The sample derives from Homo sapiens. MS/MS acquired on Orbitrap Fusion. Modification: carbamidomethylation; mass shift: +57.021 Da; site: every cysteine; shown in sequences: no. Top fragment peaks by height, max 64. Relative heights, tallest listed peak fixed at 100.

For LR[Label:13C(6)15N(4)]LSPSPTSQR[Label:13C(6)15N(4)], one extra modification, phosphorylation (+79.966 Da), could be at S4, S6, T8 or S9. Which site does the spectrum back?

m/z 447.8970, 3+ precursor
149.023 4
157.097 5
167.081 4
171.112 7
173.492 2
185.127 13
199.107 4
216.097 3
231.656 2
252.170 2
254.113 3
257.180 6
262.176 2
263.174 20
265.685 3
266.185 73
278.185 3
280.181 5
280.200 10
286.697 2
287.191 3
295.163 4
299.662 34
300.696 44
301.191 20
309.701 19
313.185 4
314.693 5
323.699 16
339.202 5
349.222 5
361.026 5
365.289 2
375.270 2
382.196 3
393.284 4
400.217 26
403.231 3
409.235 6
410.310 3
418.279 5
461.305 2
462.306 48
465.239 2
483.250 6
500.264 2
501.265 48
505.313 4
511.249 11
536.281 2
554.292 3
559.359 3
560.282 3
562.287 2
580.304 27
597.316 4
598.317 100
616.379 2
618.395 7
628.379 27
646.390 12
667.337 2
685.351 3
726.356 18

Site = S4; peptide = LR[Label:13C(6)15N(4)]LS[Phospho]PSPTSQR[Label:13C(6)15N(4)]. With the modification on S4 there is a fit to b4+ at 560.282 and y6+ at 685.351; with it on S6 there is not. Agreement with y5++ at 299.662, y4+ at 501.265 and y5+ at 598.317 is found for S4 but not for T8. Looking at y5++ at 299.662, y4+ at 501.265 and y5+ at 598.317, the match is with S4, not with S9.

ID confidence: firm, 99%
Marked peaks: [(157.097, "y2++"), (171.112, "PT-CO internal"), (185.127, "y1+"), (199.107, "PT internal"), (216.097, "SQ internal"), (231.656, "b4-H3PO4++"), (263.174, "b2-NH3+"), (280.181, "b5-H3PO4++"), (280.200, "b2+"), (299.662, "y5++"), (313.185, "y2+"), (323.699, "b6-H3PO4++"), (365.289, "a3+"), (375.270, "b3-H2O+"), (393.284, "b3+"), (400.217, "y3+"), (462.306, "b4-H3PO4+"), (483.250, "y4-H2O+"), (501.265, "y4+"), (559.359, "b5-H3PO4+"), (560.282, "b4+"), (580.304, "y5-H2O+"), (598.317, "y5+"), (646.390, "b6-H3PO4+"), (667.337, "y6-H2O+"), (685.351, "y6+"), (726.356, "b6-H2O+")]